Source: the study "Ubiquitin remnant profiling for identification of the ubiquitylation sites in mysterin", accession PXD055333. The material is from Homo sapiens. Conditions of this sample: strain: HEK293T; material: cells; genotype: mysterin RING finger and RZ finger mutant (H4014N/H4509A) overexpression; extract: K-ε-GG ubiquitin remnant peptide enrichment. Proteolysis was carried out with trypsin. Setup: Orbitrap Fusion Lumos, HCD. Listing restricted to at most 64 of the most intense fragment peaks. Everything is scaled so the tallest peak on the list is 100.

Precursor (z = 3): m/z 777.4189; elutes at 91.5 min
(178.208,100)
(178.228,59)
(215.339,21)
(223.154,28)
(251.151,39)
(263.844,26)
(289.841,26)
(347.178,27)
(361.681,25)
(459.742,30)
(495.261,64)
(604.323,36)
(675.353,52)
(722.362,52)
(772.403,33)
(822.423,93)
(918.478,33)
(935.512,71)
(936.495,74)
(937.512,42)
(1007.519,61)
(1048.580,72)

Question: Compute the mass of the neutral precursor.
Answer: 2329.235 Da, from (m/z − 1.00728) × 3.

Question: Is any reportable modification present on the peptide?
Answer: The answer is no.

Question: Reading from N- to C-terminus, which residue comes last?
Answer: K, lysine.

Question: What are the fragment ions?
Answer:
mz,ion
223.154,a(2)
251.151,b(2)
347.178,b(3)-H2O
361.681,b(6)++
459.742,b(8)-H2O++
495.261,b(9)-H2O++
604.323,y(4)
675.353,y(5)
722.362,b(6)
822.423,y(6)
918.478,b(8)-H2O
935.512,y(7)
936.495,b(8)
1007.519,b(9)
1048.580,y(8)

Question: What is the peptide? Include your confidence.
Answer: HLNTQQLTAFQLLFAWRDK
ID confidence: confident

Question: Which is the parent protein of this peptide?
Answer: Exosome complex component 10 (EXOSC10, Q01780), residues 501 to 519.

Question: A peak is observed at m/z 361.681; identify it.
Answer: Ion: b(6)++. m/z: 361.681. Corresponds to the first 6 residues (HLNTQQ), charge 2+.

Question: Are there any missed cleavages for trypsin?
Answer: Yes: after R17 (1 in all).